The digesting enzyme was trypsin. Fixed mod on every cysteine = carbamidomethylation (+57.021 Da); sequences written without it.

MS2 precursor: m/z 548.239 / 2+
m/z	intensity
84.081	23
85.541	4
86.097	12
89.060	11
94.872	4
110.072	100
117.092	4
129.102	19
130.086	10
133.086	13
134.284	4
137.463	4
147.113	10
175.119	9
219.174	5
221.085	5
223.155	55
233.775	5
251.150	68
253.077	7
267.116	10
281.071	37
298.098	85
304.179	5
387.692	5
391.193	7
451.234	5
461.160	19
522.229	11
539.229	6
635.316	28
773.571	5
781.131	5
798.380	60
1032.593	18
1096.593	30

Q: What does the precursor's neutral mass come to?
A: 1094.463 Da, where the mass equals 2 times (m/z − 1.00728).

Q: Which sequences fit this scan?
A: CHYLMSER [confident]

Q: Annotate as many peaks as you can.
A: 86.097 L/I immonium, 110.072 H immonium, 175.119 y1, 298.098 b2, 391.193 y3, 461.160 b3, 522.229 y4, 539.229 prec-18(2+), 635.316 y5, 798.380 y6

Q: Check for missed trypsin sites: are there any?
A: Missed sites: 0.

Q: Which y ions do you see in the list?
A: y1, y3, y4, y5 and y6.

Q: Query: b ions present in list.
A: b2 and b3.